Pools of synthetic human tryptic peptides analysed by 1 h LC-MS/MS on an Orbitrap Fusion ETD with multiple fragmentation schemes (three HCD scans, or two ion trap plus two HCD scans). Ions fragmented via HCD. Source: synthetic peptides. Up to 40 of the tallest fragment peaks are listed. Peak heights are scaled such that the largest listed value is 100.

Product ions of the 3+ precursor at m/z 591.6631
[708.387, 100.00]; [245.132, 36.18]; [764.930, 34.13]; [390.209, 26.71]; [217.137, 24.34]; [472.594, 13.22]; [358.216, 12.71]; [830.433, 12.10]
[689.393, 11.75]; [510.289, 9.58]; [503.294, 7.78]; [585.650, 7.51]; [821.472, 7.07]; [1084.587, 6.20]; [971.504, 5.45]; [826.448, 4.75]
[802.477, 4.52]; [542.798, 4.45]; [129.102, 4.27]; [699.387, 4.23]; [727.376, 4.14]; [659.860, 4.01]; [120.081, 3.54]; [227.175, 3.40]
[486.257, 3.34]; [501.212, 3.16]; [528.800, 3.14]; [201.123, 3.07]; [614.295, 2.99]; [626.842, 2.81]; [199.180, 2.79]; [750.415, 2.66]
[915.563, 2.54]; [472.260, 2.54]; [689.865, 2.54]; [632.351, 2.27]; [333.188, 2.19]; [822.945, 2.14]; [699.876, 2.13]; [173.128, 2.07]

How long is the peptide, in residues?
16 residues in total.

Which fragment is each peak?
333.188 = y3 +ASR, 390.209 = y4 +G, 503.294 = y5 +L, 689.393 = y7 +VS, 802.477 = y8 +L, 915.563 = y9 +L, 659.860 = y12^2+ +C[Carbamidomethyl]DK, 708.387 = y13^2+ +P, 472.594 = y13^3+, 764.930 = y14^2+ +L, 510.289 = y14^3+, 821.472 = y15^2+ +L, 245.132 = b2 +ML, 358.216 = b3 +L, 971.504 = b8, 486.257 = b8^2+, 1084.587 = b9 +L, 542.798 = b9^2+, 699.387 = y13-H2O^2+, 699.876 = y13-NH3^2+, 626.842 = b11-H2O^2+, 217.137 = a2, 173.128 = internal SL-CO, 199.180 = internal LL-CO, 201.123 = internal SL, 227.175 = internal LL, 501.212 = internal PC[Carbamidomethyl]DK, 614.295 = internal PC[Carbamidomethyl]DKL, 727.376 = internal PC[Carbamidomethyl]DKLL

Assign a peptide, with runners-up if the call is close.
MLLPC[Carbamidomethyl]DKLLVSLGASR
How sure: 0.99
Runners-up: nothing close